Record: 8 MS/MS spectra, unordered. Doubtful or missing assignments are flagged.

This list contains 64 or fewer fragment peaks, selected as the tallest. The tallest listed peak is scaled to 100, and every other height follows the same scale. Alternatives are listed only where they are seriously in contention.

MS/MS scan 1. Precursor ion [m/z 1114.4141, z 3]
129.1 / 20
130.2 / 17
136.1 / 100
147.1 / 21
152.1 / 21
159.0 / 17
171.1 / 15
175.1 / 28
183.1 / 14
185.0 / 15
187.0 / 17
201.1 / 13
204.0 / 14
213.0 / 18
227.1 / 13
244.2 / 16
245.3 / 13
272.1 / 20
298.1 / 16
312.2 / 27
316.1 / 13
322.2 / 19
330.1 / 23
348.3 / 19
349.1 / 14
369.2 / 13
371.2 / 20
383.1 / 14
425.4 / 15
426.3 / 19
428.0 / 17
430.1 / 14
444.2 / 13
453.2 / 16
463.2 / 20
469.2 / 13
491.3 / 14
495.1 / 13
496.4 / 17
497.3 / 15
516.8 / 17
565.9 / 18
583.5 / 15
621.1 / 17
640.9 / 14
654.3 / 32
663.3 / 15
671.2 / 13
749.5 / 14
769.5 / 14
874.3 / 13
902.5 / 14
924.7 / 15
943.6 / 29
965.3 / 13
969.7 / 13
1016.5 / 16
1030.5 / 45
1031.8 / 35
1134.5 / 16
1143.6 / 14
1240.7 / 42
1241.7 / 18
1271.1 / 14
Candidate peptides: unidentified

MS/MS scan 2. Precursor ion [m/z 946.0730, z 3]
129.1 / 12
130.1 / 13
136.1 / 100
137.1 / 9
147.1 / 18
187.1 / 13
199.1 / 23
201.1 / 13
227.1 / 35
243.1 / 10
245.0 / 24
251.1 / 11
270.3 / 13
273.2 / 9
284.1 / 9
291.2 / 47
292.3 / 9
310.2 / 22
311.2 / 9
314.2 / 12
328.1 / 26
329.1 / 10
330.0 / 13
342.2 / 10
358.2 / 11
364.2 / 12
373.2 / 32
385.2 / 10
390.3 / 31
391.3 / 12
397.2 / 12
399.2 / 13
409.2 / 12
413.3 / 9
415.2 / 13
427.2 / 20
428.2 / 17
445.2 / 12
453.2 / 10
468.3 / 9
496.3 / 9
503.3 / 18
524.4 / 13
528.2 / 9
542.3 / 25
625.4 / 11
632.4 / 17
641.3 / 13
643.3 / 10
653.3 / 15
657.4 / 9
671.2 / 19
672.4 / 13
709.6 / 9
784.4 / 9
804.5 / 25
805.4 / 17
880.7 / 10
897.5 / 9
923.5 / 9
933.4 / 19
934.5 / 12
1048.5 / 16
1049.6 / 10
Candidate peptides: no peptide assigned

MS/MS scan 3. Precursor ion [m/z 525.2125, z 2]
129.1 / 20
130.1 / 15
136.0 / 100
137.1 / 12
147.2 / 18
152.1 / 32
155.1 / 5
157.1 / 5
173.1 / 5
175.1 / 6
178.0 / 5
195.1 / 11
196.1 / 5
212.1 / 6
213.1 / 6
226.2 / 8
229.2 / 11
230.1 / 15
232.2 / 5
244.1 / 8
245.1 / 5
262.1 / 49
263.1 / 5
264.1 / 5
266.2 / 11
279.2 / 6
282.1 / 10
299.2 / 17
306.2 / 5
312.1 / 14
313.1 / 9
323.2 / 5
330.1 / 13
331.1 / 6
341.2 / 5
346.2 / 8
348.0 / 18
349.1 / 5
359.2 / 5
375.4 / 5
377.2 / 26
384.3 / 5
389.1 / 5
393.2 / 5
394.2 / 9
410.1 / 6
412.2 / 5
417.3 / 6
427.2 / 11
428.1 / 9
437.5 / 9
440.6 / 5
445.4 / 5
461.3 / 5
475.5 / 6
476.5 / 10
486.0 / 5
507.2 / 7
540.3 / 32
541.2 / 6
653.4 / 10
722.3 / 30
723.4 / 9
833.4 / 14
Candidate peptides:
  TQS[Phospho]IYDDK | 99%
Labelled peaks: 129.1 -> y1-H2O, 136.0 -> immonium Y, 147.2 -> y1, 212.1 -> b2-H2O, 213.1 -> b2-NH3, 230.1 -> b2, 244.1 -> y2-H2O, 262.1 -> y2, 299.2 -> b3-H3PO4, 359.2 -> y3-H2O, 377.2 -> y3, 412.2 -> b4-H3PO4, 476.5 -> parent-H3PO4++, 540.3 -> y4, 541.2 -> y4 iso1, 653.4 -> y5, 722.3 -> y6-H3PO4, 723.4 -> y6-H3PO4 iso1

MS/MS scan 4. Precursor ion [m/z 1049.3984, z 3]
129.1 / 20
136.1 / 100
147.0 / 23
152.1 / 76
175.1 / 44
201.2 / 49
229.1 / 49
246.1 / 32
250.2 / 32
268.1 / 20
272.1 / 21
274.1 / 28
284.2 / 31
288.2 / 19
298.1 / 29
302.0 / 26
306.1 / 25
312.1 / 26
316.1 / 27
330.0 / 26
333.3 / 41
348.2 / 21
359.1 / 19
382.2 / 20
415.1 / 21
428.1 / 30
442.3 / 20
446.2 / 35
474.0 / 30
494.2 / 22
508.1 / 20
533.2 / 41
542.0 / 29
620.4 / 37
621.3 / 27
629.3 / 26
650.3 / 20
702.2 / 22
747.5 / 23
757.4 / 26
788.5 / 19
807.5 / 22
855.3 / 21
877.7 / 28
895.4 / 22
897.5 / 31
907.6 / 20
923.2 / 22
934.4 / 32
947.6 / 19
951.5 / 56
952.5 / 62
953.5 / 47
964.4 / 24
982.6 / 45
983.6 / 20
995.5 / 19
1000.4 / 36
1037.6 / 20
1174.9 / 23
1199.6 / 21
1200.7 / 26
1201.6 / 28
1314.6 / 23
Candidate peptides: no peptide assigned

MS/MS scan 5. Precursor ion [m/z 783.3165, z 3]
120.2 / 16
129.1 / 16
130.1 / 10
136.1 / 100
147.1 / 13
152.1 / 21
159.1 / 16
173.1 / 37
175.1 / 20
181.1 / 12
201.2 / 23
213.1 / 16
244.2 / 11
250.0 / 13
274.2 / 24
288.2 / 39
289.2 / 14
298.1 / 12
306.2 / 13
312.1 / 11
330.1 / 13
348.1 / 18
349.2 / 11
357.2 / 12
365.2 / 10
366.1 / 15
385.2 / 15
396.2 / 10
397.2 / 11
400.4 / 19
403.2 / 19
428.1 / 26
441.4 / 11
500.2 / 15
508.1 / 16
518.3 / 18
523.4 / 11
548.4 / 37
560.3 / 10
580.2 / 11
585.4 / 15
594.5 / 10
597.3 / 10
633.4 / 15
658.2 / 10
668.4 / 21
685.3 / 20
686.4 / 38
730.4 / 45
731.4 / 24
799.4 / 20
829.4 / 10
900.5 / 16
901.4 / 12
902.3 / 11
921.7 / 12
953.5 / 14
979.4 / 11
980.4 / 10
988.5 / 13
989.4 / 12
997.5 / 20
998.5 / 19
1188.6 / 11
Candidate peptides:
  SLSNS[Phospho]NPDISGTPTS[Phospho]PDDEVR | 40%
  SLSNSNPDISGT[Phospho]PTS[Phospho]PDDEVR | 25%
  SLSNSNPDIS[Phospho]GTPTS[Phospho]PDDEVR | 15%
  SLS[Phospho]NSNPDISGTPTS[Phospho]PDDEVR | 10%
Labelled peaks (first sequence): 173.1 -> a2, 175.1 -> y1, 201.2 -> b2, 274.2 -> y2, 288.2 -> b3, 385.2 -> b4-NH3 or y3-H2O, 400.4 -> y7-H3PO4++, 403.2 -> y3, 518.3 -> y4, 548.4 -> b10++, 585.4 -> b6-H3PO4, 633.4 -> y5, 730.4 -> y6, 731.4 -> y6 iso1, 799.4 -> y7-H3PO4, 900.5 -> y8-H3PO4, 997.5 -> y9-H3PO4 or b10-H3PO4

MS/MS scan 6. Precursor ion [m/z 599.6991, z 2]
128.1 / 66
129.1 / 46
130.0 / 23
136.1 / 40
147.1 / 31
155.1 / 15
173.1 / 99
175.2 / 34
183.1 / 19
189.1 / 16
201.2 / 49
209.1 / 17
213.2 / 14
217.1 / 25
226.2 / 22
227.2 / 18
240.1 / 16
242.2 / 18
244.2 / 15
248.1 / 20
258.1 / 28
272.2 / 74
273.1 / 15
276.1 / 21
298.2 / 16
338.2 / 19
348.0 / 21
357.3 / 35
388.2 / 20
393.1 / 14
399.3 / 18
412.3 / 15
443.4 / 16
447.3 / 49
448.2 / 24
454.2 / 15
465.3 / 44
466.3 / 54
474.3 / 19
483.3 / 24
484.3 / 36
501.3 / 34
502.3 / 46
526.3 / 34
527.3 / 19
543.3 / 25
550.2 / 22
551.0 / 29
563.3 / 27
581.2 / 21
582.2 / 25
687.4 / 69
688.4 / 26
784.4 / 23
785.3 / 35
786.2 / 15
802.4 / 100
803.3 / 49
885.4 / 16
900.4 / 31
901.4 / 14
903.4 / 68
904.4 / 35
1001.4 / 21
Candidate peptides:
  VTDS[Phospho]GSS[Phospho]EEK | 45%
  VTDSGS[Phospho]S[Phospho]EEK | 25%
  VTDS[Phospho]GS[Phospho]SEEK | 20%
Labelled peaks (first sequence): 147.1 -> y1, 173.1 -> a2, 183.1 -> b2-H2O, 201.2 -> b2, 258.1 -> y2-H2O, 276.1 -> y2, 298.2 -> b3-H2O, 388.2 -> y3-NH3, 465.3 -> b4-H2O, 474.3 -> y4-H3PO4, 483.3 -> b4, 501.3 -> y9-H3PO4++, 550.2 -> y9++, 551.0 -> parent-H3PO4++, 785.3 -> y7-H3PO4, 786.2 -> y7-H3PO4 iso1, 900.4 -> y8-H3PO4, 901.4 -> y8-H3PO4 iso1, 1001.4 -> y9-H3PO4

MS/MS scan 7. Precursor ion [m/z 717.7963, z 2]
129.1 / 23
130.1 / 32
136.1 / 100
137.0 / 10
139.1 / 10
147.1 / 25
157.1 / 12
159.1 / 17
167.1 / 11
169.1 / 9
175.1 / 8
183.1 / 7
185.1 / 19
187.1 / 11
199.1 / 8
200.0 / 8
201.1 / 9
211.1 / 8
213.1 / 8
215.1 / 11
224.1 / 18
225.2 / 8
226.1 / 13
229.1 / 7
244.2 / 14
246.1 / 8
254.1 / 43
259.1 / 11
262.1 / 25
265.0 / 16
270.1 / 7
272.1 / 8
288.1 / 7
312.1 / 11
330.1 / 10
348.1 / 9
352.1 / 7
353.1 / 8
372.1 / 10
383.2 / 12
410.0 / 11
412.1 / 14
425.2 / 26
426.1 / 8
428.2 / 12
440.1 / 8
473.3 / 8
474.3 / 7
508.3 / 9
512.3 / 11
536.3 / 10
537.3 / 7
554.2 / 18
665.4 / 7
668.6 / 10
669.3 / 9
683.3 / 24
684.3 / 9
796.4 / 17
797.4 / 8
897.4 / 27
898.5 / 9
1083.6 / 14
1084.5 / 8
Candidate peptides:
  S[Phospho]PSWTIEEYDK | 75%
  SPS[Phospho]WTIEEYDK | 25%
Labelled peaks (first sequence): 129.1 -> y1-H2O, 130.1 -> y1-NH3, 136.1 -> immonium Y, 147.1 -> y1, 159.1 -> immonium W, 167.1 -> b2-H3PO4, 244.2 -> y2-H2O, 254.1 -> b3-H3PO4, 262.1 -> y2, 265.0 -> b2, 352.1 -> b3, 425.2 -> y3, 426.1 -> y3 iso1, 440.1 -> b4-H3PO4, 554.2 -> y4, 665.4 -> y5-H2O, 683.3 -> y5, 684.3 -> y5 iso1, 796.4 -> y6, 797.4 -> y6 iso1, 897.4 -> y7, 898.5 -> y7 iso1, 1083.6 -> y8, 1084.5 -> y8 iso1

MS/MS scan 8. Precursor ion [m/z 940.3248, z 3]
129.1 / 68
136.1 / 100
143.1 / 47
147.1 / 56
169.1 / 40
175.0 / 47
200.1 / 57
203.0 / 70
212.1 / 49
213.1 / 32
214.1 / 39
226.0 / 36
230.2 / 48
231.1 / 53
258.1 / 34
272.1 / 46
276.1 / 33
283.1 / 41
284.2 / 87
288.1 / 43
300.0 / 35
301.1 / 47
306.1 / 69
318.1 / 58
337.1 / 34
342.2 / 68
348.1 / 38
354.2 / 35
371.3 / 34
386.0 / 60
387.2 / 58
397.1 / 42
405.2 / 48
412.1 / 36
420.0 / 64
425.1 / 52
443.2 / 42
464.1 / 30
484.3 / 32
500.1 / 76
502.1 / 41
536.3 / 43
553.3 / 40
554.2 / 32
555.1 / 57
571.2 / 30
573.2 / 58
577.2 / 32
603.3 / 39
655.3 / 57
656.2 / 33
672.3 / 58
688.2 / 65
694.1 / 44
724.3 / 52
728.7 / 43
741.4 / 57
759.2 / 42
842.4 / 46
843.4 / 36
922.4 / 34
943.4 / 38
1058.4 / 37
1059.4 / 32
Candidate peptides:
  AAAQTQPADSSDDSSDDSDS[Phospho]S[Phospho]SEEEK | 25%
  AAAQTQPADSSDDSSDDS[Phospho]DSS[Phospho]SEEEK | 15%
  AAAQTQPADSSDDSSDDS[Phospho]DS[Phospho]SSEEEK | 10%
Labelled peaks (first sequence): 143.1 -> b2, 147.1 -> y1, 214.1 -> b3, 276.1 -> y2, 342.2 -> b4, 405.2 -> y3, 443.2 -> b5, 571.2 -> b6

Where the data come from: Species: Mus musculus. The mass spectrometer used for acquisition was Orbitrap Fusion Lumos. Low-resolution MS/MS; allow 0.5 m/z on fragment masses.